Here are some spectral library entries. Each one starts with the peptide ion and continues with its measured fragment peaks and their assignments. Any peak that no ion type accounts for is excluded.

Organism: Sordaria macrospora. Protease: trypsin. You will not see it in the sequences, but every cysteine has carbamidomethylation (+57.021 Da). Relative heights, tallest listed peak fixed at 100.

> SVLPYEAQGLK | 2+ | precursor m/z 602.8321
86.09 37 L/I immonium
129.10 2 y1-H2O
130.09 2 y1-NH3
136.08 3 Y immonium
147.11 5 y1
159.11 48 a2
183.15 4 internal LP-CO
187.11 72 b2
211.14 2 internal LP
233.13 13 internal PY-CO
261.12 8 internal PY
293.11 1 internal YE
300.19 8 b3
317.22 5 y3
390.17 7 internal PYE
428.25 1 y4-NH3
445.28 5 y4
453.24 51 y8 2+
461.20 5 internal PYEA
509.78 6 y9 2+
516.31 12 y5
589.26 5 internal PYEAQ
627.34 2 y6-H2O
645.36 20 y6
646.28 2 internal PYEAQG
808.42 30 y7
887.46 2 y8-H2O
888.45 1 b8
905.47 100 y8
1018.56 10 y9
Probability: 0.99

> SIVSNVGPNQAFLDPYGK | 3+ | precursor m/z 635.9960
173.13 79 a2
186.12 6 y2-H2O
187.11 4 y2-NH3
201.12 41 b2
202.08 9 internal SN
204.13 18 y2
212.10 6 internal PN
233.13 5 internal PY-CO
261.12 4 internal PY
269.12 4 internal GPN
300.19 9 b3
340.16 8 internal PNQ
367.20 9 y3
397.18 10 internal GPNQ
400.22 4 internal VSNV
446.24 6 y4-H2O
464.25 100 y4
483.25 5 b5-H2O
579.28 24 y5
582.32 4 b6-H2O
600.33 8 b6
692.36 29 y6
839.43 52 y7
910.47 34 y8
1038.52 6 y9
1249.62 7 y11
1306.64 16 y12
Probability: 0.99

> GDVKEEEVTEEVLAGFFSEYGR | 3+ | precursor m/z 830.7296
175.12 4 y1
201.12 2 internal VT
213.09 2 internal TE-H2O
231.10 8 internal TE
232.14 2 y2
241.08 3 internal EE-H2O
259.09 5 internal EE
360.14 7 internal TEE
395.20 7 y3
524.25 4 y4
549.75 2 b10-H2O 2+
550.25 4 b10-NH3 2+
611.28 21 y5
758.34 22 y6
787.34 6 b7
886.40 17 b8
905.41 17 y7
962.43 100 y8
969.44 2 b9-H2O
987.45 6 b9
1033.48 51 y9
1116.48 4 b10
1146.56 15 y10
1245.55 34 b11
1344.61 4 b12
1345.61 6 b12 M+1
Probability: 0.99

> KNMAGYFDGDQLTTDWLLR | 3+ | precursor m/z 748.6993
159.09 3 W immonium
173.06 3 internal DG
175.12 12 y1
243.14 2 b2
244.09 3 internal DQ
263.10 4 internal FD
288.08 4 internal DGD
288.20 11 y2
374.19 2 b3
401.29 9 y3
428.20 2 b4-NH3
435.15 5 internal FDGD
445.22 6 b4
502.24 2 b5
587.37 38 y4
648.29 2 b6-NH3
665.31 22 b6
702.39 22 y5
803.44 50 y6
812.38 11 b7
904.49 100 y7
927.40 14 b8
984.42 2 b9
999.56 2 y8-H2O
1017.57 33 y8
1082.43 2 b10-NH3
1099.45 18 b10
1128.60 5 y9-NH3
1145.62 4 y9
1210.48 4 b11-NH3
1227.51 17 b11
Probability: 0.99

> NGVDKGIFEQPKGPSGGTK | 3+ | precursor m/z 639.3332
144.08 9 a2
147.11 19 y1
172.07 55 b2
226.12 17 internal QP
226.15 25 internal PK
254.11 10 b3-NH3
271.14 31 b3
277.12 10 internal FE
414.73 14 y9 2+
469.76 7 y10-H2O 2+
470.25 18 y10-NH3 2+
546.28 19 y6
603.31 90 y7
684.37 10 b7
701.87 7 y14 2+
731.40 16 y8
810.45 7 y9-H2O
823.43 9 y16 2+
828.46 100 y9
939.50 6 y10-NH3
960.47 8 b9
1232.62 11 y12
Probability: 0.99